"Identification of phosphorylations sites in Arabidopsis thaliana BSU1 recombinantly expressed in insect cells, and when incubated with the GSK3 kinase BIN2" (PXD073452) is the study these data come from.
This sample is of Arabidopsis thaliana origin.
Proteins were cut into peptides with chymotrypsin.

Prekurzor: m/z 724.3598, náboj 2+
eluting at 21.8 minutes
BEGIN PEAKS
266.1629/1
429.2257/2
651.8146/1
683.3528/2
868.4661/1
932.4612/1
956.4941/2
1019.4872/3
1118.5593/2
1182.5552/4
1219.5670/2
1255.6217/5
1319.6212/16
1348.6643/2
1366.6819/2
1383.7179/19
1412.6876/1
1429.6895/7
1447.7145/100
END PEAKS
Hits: {"KHYSSANQRM(ox)PL": "90%"}
Chemical formula: C61H98N20O19S; Monoisotopic mass: 1446.7038 Da; Error: +0.9 ppm; Share of listed intensity explained: 79%; Cleavages seen: 5 of 11; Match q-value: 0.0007; Residues whose order the peaks leave open: S5-M10, P11-L12
Peak identities: 266.1629 -> b(2)+, 429.2257 -> b(3)+, 868.4661 -> y(8)-CH4SO+, 932.4612 -> y(8)+, 1019.4872 -> y(9)+, 1118.5593 -> y(10)-CH4SO+, 1182.5552 -> y(10)+, 1219.5670 -> b(10)+, 1255.6217 -> y(11)-CH4SO+, 1319.6212 -> y(11)+, 1447.7145 -> parent+